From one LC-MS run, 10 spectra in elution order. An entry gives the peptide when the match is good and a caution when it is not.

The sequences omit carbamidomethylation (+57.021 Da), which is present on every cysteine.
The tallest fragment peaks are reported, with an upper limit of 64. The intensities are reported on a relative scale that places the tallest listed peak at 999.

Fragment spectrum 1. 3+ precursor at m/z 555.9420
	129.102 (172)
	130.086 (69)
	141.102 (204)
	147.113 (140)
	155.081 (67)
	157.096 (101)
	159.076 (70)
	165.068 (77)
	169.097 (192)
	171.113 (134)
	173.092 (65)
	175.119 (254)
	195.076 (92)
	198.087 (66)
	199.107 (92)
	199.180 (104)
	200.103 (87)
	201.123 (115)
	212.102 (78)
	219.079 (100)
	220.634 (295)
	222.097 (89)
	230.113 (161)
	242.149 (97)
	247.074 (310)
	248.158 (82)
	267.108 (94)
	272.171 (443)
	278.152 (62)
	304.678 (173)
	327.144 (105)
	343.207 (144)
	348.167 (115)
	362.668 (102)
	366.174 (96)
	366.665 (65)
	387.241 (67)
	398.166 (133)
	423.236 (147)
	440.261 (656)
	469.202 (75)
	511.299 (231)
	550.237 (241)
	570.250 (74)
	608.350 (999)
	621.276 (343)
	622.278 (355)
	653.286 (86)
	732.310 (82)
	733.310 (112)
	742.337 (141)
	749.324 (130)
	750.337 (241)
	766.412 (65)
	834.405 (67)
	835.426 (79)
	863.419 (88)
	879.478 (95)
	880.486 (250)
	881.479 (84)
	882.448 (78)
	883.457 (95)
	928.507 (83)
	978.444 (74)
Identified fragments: a2+ = 171.113, y1+ = 175.119, b2+ = 199.107, internal AAS-H2O = 212.102, y4++ = 220.634, internal AAS = 230.113, y6++ = 304.678, y3+ = 343.207, internal PGN[Deamidated]Q = 398.166, y4-NH3+ = 423.236, y4+ = 440.261, internal PGN[Deamidated]QA = 469.202, y5+ = 511.299, b6+ = 570.250, y6+ = 608.350, b7-H2O+ = 653.286, b8+ = 742.337, y8+ = 766.412
Candidates, best first:
* TPGN[Deamidated]QATAASGTPAPPAR, strong

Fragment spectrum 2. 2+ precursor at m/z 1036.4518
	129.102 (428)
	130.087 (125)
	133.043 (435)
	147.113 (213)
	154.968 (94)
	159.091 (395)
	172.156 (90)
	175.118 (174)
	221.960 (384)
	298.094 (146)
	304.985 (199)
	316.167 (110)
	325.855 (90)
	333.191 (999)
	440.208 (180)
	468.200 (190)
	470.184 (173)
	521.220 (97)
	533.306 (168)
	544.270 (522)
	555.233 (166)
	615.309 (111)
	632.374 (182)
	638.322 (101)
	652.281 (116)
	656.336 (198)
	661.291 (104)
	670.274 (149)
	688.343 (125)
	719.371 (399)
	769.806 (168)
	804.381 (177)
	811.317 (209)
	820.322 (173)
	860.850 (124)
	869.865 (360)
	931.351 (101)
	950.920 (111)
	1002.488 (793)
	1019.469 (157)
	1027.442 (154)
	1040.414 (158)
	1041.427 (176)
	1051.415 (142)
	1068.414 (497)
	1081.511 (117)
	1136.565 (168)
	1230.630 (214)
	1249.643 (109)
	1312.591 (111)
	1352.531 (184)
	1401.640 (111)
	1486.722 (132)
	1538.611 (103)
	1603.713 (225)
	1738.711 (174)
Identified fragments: y1-H2O+ = 129.102, y1-NH3+ = 130.087, imm. C(cam) = 133.043, y1+ = 147.113, imm. W = 159.091, y2-NH3+ = 316.167, y2+ = 333.191, a4+ = 440.208, b4+ = 468.200, internal PADAD = 470.184, y4+ = 533.306, b5+ = 555.233, y6+ = 719.371, b9+ = 931.351, y9+ = 1002.488, a10+ = 1040.414, b10+ = 1068.414
Candidates, best first:
* GICHSDSSSHPADADTVWK as its M+2 isotope, very strong

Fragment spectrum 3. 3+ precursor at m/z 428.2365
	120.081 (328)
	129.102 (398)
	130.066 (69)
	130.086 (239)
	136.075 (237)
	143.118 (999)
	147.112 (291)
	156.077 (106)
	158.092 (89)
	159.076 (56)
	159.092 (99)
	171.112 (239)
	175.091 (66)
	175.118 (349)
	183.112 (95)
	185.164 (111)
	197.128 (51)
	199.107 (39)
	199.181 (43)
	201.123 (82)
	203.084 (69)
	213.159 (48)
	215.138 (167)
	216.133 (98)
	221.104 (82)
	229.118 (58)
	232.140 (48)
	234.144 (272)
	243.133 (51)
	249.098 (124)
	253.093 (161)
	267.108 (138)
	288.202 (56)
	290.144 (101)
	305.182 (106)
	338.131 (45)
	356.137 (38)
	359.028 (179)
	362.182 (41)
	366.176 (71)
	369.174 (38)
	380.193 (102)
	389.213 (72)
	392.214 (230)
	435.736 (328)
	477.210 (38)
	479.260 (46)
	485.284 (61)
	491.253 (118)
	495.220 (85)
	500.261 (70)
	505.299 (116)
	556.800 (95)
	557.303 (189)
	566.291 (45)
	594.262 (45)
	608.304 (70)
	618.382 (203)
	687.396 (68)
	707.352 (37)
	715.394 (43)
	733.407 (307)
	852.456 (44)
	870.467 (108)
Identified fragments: y1-H2O+ = 129.102, y1-NH3+ = 130.086, a2+ = 143.118, y1+ = 147.112, internal SA = 159.076, b2+ = 171.112, internal LS-H2O = 183.112, internal VI-CO = 185.164, internal LS = 201.123, internal VI = 213.159, internal IE-CO = 215.138, y2-H2O+ = 216.133, internal N[Deamidated]L = 229.118, y2+ = 234.144, internal IE = 243.133, internal EH-H2O = 249.098, internal HN[Deamidated] = 253.093, internal EH = 267.108, y3+ = 305.182, internal IEH-H2O = 362.182, internal HN[Deamidated]L = 366.176, internal IEH = 380.193, y4+ = 392.214, y8++ = 435.736, internal VIEH = 479.260, y9-H2O++ = 491.253, internal IEHN[Deamidated] = 495.220, y9++ = 500.261, y5+ = 505.299, y10++ = 556.800, y6+ = 618.382, y7-H2O+ = 715.394, y7+ = 733.407, y8-H2O+ = 852.456, y8+ = 870.467
Candidates, best first:
* AVIEHN[Deamidated]LLSASK, very strong

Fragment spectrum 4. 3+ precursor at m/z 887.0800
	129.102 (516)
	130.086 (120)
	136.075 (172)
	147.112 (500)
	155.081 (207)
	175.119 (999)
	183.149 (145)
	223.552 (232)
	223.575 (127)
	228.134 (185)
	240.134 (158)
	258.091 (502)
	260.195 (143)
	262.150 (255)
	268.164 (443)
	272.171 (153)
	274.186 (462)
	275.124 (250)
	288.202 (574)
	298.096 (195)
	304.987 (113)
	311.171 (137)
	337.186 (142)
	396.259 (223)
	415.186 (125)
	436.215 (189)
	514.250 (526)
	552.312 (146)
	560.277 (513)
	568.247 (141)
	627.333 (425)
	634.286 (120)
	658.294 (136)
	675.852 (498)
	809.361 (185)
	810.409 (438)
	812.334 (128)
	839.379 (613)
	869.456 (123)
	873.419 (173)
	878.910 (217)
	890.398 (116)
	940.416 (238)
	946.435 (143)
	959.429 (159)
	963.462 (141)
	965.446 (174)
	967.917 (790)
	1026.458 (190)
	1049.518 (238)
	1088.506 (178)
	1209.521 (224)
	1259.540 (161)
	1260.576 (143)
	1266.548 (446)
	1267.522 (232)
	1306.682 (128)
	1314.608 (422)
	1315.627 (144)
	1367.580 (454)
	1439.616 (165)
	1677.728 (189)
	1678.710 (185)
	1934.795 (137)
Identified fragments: b2-H2O+ = 155.081, y1+ = 175.119, internal PAA = 240.134, internal GPL = 268.164, internal PAAA = 311.171, y3-NH3+ = 415.186, y5+ = 560.277, y17++ = 839.379, y8+ = 940.416, y19-NH3++ = 959.429, b10-H2O+ = 963.462, y19++ = 967.917, y11+ = 1209.521, y12+ = 1266.548, y13+ = 1367.580, y17+ = 1677.728
Candidates, best first:
* ATQGPLGVPCPAAATGPGDQHDGAQER as its M+1 isotope, strong

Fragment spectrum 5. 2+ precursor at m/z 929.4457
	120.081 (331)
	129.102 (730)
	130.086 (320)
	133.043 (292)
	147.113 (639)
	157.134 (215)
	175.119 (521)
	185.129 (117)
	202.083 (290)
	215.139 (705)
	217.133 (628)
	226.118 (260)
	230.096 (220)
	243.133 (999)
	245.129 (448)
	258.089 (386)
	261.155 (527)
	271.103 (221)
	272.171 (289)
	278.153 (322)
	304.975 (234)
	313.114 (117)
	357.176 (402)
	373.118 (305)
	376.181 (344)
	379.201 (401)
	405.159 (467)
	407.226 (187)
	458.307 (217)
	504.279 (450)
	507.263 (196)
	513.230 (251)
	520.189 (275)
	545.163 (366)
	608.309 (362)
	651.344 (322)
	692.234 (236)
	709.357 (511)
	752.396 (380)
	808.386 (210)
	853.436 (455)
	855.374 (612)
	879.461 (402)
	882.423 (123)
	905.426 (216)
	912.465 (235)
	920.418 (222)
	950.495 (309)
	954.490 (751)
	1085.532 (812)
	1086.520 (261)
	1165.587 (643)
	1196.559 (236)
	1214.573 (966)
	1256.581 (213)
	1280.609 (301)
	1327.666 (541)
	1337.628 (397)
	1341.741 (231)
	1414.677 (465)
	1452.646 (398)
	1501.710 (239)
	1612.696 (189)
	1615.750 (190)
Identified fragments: imm. F = 120.081, y1-H2O+ = 129.102, y1-NH3+ = 130.086, y1+ = 147.113, internal NS = 202.083, a2+ = 215.139, b2+ = 243.133, y3+ = 261.155, b3+ = 357.176, y4+ = 376.181, y5+ = 504.279, b5-H2O+ = 513.230, y6+ = 651.344, y7+ = 752.396, y15++ = 808.386, y8+ = 853.436, y9+ = 954.490, y10+ = 1085.532, y11-H2O+ = 1196.559, y11+ = 1214.573, y12+ = 1327.666, y13+ = 1414.677, y14+ = 1501.710, y15+ = 1615.750
Candidates, best first:
* LENSSLEMTTTFKN[Deamidated]GGK, very strong

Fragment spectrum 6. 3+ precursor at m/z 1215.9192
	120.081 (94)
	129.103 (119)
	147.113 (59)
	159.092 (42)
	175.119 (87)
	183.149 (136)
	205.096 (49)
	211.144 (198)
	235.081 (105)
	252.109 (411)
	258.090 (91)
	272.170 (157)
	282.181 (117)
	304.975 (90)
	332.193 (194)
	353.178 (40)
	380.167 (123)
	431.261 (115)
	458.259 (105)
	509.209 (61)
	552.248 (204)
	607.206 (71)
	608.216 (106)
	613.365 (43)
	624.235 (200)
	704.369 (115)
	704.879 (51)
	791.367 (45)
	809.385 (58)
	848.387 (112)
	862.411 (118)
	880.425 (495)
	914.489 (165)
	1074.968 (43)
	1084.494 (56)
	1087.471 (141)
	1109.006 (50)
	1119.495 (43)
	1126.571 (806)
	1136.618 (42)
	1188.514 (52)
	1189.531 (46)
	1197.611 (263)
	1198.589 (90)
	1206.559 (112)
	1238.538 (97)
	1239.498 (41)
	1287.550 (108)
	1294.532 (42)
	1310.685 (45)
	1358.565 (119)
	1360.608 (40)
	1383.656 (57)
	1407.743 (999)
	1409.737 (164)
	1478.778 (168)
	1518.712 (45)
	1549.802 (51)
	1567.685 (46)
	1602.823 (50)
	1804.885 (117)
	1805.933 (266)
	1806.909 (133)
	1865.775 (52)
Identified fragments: imm. F = 120.081, y1+ = 175.119, internal PL-CO = 183.149, internal GF = 205.096, internal PL = 211.144, y2+ = 272.170, internal APL = 282.181, internal PPTG = 353.178, y5+ = 613.365, y13++ = 704.369, b7-H2O+ = 791.367, b7+ = 809.385, b8-H2O+ = 862.411, b8+ = 880.425, y8+ = 914.489, b22-H2O++ = 1074.968, b23++ = 1119.495, y10+ = 1126.571, y11+ = 1197.611, y12+ = 1310.685, y13+ = 1407.743, y14+ = 1478.778, b16+ = 1518.712, y15+ = 1549.802
Candidates, best first:
* LSQQHSQAPPTGAGTGGFEDEAAPLAPDTAEEVLPR as its M+1 isotope, strong

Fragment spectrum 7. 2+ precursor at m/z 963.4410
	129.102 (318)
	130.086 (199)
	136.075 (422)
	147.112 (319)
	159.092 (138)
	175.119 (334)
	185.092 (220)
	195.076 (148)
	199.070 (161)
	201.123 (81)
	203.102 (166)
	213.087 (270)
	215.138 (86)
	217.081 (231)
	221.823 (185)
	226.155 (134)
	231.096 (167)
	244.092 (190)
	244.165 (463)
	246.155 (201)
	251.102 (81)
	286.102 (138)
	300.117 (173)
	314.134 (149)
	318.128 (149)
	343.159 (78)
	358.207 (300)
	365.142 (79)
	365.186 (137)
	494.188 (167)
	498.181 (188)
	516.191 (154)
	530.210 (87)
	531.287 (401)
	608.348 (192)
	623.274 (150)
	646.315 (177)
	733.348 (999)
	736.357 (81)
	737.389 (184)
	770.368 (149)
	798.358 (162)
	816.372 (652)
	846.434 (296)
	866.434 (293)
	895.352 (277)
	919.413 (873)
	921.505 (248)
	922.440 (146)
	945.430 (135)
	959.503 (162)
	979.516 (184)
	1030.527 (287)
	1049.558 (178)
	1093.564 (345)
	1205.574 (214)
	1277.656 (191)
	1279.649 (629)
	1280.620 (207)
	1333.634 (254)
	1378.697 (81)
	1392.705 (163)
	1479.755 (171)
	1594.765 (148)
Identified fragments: imm. Y = 136.075, y1+ = 175.119, b2+ = 251.102, internal NEV = 343.159, b3+ = 365.142, b4+ = 494.188, y5+ = 531.287, y6+ = 646.315, y7+ = 733.348, y8+ = 846.434, y9+ = 959.503, y11+ = 1205.574, y12+ = 1333.634
Candidates, best first:
* YSNEVQDMILSN[Deamidated]AVADR, very strong

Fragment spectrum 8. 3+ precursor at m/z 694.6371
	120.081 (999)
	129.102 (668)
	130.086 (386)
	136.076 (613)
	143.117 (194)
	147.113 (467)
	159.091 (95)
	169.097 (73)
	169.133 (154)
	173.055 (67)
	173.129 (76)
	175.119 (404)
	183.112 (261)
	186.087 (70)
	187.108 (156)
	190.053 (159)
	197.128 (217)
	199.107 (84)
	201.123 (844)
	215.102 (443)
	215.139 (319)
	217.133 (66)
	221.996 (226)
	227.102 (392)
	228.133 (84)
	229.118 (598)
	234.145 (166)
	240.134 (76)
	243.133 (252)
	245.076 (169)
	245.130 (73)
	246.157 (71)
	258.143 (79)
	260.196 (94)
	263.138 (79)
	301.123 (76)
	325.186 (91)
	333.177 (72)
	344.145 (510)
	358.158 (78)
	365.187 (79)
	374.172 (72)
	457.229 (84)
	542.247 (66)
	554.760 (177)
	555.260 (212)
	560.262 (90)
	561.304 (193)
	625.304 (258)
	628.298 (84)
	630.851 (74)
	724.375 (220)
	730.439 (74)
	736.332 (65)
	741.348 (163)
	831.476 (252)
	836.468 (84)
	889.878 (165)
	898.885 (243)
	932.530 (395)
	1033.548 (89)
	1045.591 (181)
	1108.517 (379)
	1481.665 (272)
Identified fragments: imm. F = 120.081, y1-H2O+ = 129.102, y1-NH3+ = 130.086, imm. Y = 136.076, y1+ = 147.113, b2+ = 173.055, y2+ = 234.145, a3+ = 258.143, internal IDD = 344.145, y3+ = 365.187, y5+ = 561.304, y7+ = 836.468, y15-H2O++ = 889.878, y15++ = 898.885, y8-NH3+ = 932.530
Candidates, best first:
* DGIDDESYEAIFKPVMSK and a calcium ion in place of two protons (+37.947 Da), position not fixed by the fragments, weak

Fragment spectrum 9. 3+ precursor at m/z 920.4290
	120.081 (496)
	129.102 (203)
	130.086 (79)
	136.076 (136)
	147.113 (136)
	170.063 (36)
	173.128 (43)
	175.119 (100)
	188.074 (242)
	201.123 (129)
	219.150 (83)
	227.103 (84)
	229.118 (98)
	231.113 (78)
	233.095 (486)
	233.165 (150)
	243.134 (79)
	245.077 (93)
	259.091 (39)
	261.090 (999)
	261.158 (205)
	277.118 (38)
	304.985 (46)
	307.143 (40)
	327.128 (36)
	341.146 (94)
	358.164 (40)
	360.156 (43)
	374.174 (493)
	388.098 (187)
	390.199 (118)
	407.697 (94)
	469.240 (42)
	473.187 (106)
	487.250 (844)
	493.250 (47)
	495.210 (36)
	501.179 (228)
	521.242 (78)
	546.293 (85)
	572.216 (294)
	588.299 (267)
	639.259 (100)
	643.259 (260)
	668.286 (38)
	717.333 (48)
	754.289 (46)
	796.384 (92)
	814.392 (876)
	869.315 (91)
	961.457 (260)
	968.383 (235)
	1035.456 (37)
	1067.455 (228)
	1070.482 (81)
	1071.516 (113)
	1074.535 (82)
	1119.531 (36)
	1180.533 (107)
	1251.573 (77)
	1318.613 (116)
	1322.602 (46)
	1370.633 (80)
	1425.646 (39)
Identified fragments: imm. F = 120.081, y1-H2O+ = 129.102, y1-NH3+ = 130.086, y1+ = 147.113, internal VE-CO = 201.123, internal PE = 227.103, internal VE = 229.118, a2+ = 233.095, internal LF-CO = 233.165, internal EL = 243.134, internal DE = 245.077, internal EE = 259.091, b2+ = 261.090, internal LF = 261.158, internal FE = 277.118, internal PGGE = 341.146, b3+ = 374.174, y4+ = 390.199, y8++ = 407.697, y5-H2O+ = 469.240, y5+ = 487.250, a4+ = 493.250, b4+ = 521.242, y6+ = 588.299, y7+ = 717.333, y8-H2O+ = 796.384, y8+ = 814.392, y9+ = 961.457, y10+ = 1074.535, y20++ = 1119.531, y12+ = 1318.613
Candidates, best first:
* MELFVEESFEAKDELFPETPGGEK as its M+1 isotope, very strong

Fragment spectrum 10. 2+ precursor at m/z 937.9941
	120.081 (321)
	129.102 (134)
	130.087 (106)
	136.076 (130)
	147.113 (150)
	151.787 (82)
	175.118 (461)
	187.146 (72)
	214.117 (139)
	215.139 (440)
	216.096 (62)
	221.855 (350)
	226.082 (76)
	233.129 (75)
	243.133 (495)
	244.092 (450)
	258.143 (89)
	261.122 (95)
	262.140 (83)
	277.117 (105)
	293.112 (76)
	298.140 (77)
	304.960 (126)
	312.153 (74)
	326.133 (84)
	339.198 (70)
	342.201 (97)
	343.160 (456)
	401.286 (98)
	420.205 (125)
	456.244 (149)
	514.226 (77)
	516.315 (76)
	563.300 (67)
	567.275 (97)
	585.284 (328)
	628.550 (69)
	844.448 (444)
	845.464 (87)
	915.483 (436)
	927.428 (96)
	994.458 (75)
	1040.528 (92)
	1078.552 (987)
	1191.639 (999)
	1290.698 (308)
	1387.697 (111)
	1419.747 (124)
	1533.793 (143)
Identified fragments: imm. Y = 136.076, y1+ = 175.118, internal VN = 214.117, a2+ = 215.139, internal NE-CO = 216.096, internal NE-H2O = 226.082, b2+ = 243.133, internal NE = 244.092, b3+ = 342.201, internal VNE = 343.160, y3+ = 401.286, b4+ = 456.244, y4+ = 516.315, b5-H2O+ = 567.275, b5+ = 585.284, y7+ = 844.448, y8+ = 915.483, y9+ = 1078.552, y10+ = 1191.639, y11+ = 1290.698, y12+ = 1419.747, y13+ = 1533.793
Candidates, best first:
* ELVNEVIYAAQEN[Deamidated]LIR, very strong

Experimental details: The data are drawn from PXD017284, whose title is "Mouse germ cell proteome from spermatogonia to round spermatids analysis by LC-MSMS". This one is from Mus musculus. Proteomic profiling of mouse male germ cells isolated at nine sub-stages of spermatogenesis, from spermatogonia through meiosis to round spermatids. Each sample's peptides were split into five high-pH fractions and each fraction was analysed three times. Sample details: material: male germ cells; time: round spermatids; fraction: fraction 1. The protease used was trypsin. The measurements used Q Exactive HF as the mass spectrometer and HCD for fragmentation.